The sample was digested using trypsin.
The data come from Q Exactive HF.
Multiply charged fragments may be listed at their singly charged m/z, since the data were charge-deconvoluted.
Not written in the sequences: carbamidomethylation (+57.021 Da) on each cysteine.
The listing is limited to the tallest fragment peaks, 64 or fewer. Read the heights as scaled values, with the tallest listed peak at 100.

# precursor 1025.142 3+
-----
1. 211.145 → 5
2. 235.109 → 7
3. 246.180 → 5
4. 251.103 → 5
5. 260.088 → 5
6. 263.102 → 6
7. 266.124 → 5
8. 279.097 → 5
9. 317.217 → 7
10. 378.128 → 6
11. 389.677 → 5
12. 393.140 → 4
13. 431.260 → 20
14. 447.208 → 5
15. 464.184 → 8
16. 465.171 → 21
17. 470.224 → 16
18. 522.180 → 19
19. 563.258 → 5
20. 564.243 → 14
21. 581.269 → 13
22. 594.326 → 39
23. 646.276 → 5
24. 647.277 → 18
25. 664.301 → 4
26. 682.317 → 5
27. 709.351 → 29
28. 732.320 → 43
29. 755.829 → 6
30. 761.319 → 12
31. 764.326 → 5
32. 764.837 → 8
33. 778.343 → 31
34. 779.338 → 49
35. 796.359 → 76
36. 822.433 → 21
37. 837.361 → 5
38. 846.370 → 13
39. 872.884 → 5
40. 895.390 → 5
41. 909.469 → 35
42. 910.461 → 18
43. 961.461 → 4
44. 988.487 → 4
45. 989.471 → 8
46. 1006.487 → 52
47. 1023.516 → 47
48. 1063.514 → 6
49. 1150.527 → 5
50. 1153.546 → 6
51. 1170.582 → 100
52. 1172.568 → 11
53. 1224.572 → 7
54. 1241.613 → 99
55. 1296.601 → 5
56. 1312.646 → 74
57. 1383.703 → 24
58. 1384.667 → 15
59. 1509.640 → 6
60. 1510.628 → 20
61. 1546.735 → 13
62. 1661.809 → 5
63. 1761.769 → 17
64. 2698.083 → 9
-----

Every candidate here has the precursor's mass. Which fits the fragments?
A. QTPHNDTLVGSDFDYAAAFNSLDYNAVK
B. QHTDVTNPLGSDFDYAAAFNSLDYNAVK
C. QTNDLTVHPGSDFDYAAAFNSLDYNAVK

Option B.

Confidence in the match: 99%
Assignments: y10 at 1170.58, y11 at 1241.61, b7 at 796.36, y12 at 1312.65, b9 at 1006.49, b7-NH3 at 779.34, y9 at 1023.52, y5 at 594.33, y8 at 909.47, b7-H2O at 778.34, y6 at 709.35, y13 at 1383.70, y7 at 822.43, b4-NH3 at 465.17, b14-NH3 at 1510.63, y4 at 431.26, b16 at 1761.77, int PLGSD at 470.22, b5-NH3 at 564.24, b5 at 581.27, y14 at 1546.74, b9-NH3 at 989.47, b4-H2O at 464.18, y11-NH3 at 1224.57, int YA at 235.11, y3 at 317.22, b14-NH3(2+) at 755.83, y10-NH3 at 1153.55, b14-H2O at 1509.64, b10 at 1063.51, int DF at 263.10, int DFD at 378.13, b8(2+) at 447.21, b7-H2O(2+) at 389.68, int DY-CO at 251.10, y24(2+) at 1296.60, b6 at 682.32, b5-H2O at 563.26, b14(2+) at 764.33, b16-NH3(2+) at 872.88, y15 at 1661.81, b15-NH3(2+) at 837.36, b2 at 266.12, y2 at 246.18, int GSD at 260.09, int DY at 279.10, b11 at 1150.53, int PL at 211.15, b9-H2O at 988.49, int DYN at 393.14, b6-H2O at 664.30